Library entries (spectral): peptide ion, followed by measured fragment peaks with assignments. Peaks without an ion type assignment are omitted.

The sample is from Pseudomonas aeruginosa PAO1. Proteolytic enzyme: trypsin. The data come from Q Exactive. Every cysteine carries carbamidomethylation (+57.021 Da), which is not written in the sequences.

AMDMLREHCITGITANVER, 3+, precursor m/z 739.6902
173.091 33 int TA
175.090 199 a2
175.118 172 y1
203.083 61 b2
246.126 65 int CI-CO
247.072 18 int MD
272.158 21 int ITG
274.120 19 int CI
318.111 111 b3
403.228 25 y3
492.721 181 b8²⁺
500.247 25 y4-NH3
517.273 90 y4
572.737 520 b9²⁺
588.305 181 y5
629.278 165 b10²⁺
670.799 174 b11-H2O²⁺
672.332 31 y6-NH3
679.801 76 b11²⁺
685.848 24 y12²⁺
689.357 553 y6
699.308 89 b12-H2O²⁺
708.313 161 b12²⁺
708.815 182 b12²⁺ 13C
802.434 130 y7
847.378 81 b7
859.462 628 y8
884.954 74 y15²⁺
942.487 33 y9-H2O
950.472 30 y16²⁺
960.507 999 y9
984.435 243 b8
1007.993 268 y17²⁺
1073.599 232 y10
1233.624 72 y11
Confidence: very strong

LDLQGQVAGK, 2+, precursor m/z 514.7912
72.082 69 immonium V
84.045 32 immonium Q-NH3
84.081 65 immonium K-NH3
86.097 999 immonium L/I
101.071 65 immonium Q
129.102 174 y1-H2O
130.086 50 y1-NH3
147.113 136 y1
186.124 14 y2-H2O
201.123 200 a2
204.135 121 y2
229.118 273 b2
275.171 153 y3
285.156 49 int GQV
314.145 15 int QGQ
342.202 39 b3
344.193 13 y7²⁺
356.194 26 int GQVA
357.177 35 int DLQ
374.241 81 y4
392.222 12 y8-NH3²⁺
400.737 55 y8²⁺
413.214 15 int QGQV
470.261 11 b4
559.320 371 y6
670.352 119 y7-NH3
687.377 144 y7
800.464 107 y8
898.465 13 y9-NH3
915.489 128 y9
Confidence: very strong

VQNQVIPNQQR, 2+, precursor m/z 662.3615
175.119 30 y1
200.139 14 a2
211.108 130 b2-NH3
228.134 316 b2
243.109 188 int QN
325.151 29 b3-NH3
342.177 199 b3
371.168 52 int QNQ
453.207 66 b4-NH3
455.260 27 int NQVI
470.236 110 b4
552.277 77 b5-NH3
569.304 55 b5
625.301 53 y5-NH3
642.332 999 y5
755.417 433 y6
854.483 322 y7
982.543 112 y8
1096.586 342 y9
Confidence: very strong

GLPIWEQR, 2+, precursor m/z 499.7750
70.066 929 immonium P
86.097 552 immonium L/I
101.071 66 immonium Q
102.055 47 immonium E
112.087 24 immonium R-NH3
143.118 501 a2
158.092 56 y1-NH3
159.092 73 immonium W
171.112 108 b2
175.119 186 y1
268.166 63 b3
303.178 212 y2
406.212 238 y6-NH3²⁺
414.722 632 y6²⁺
432.220 163 y3
601.273 25 y4-NH3
618.299 999 y4
731.383 268 y5
828.435 299 y6
Confidence: very strong

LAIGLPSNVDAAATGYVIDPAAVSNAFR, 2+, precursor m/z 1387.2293
242.150 40 int AIG
284.196 94 int IGL
299.134 51 int PSN
322.186 16 y2
327.237 69 a4
355.233 266 b4
393.225 11 y3
398.203 95 int PSNV
440.323 89 a5
468.319 43 b5
507.266 16 y4
513.229 110 int PSNVD
584.266 43 int PSNVDA
594.298 128 y5
693.369 61 y6
749.422 12 b8-NH3
764.408 61 y7
835.437 11 y8
865.508 42 b9
915.473 14 y9-NH3
932.492 999 y9
1047.520 239 y10
1122.608 33 b12
1144.577 11 y23-H2O²⁺
1145.076 30 y23-NH3²⁺
1153.565 63 y23²⁺
1160.605 173 y11
1259.663 171 y12
1422.735 68 y13
1479.757 199 y14
1580.804 240 y15
1651.843 218 y16
1704.874 11 y17-H2O
1722.882 143 y17
1793.920 128 y18
1908.955 221 y19
2008.028 56 y20
2209.093 15 y22
2289.133 43 y23-NH3
2306.123 283 y23
Confidence: very strong